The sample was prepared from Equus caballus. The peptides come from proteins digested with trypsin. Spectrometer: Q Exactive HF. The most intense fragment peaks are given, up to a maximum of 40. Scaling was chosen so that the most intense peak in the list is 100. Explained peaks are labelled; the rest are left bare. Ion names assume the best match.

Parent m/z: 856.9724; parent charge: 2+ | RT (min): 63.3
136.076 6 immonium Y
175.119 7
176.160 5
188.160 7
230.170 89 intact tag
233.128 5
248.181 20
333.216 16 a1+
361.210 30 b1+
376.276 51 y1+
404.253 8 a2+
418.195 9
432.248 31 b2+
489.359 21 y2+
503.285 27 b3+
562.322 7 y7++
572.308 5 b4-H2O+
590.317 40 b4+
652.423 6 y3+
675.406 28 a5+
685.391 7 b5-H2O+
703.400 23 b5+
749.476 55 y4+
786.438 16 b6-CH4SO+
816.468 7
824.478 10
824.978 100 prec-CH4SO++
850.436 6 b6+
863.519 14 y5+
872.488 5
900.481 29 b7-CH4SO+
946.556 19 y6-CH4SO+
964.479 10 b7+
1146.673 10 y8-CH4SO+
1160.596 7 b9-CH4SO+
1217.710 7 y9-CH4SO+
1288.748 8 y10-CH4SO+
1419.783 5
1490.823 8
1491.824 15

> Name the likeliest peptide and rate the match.
(+229.16)-MAASIM(+15.99)NPYIK(+229.16)
Assignment confidence: 0.99
Competing matches: none

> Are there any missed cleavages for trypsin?
It has none.

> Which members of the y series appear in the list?
y1, y2, y3, y4, y5 and y7.

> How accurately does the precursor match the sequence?
Computed m/z 856.9776, giving -6.1 ppm error.

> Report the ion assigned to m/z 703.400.
The peak at m/z 703.400 is b5+: the first 5 residues (MAASI), charge 1+.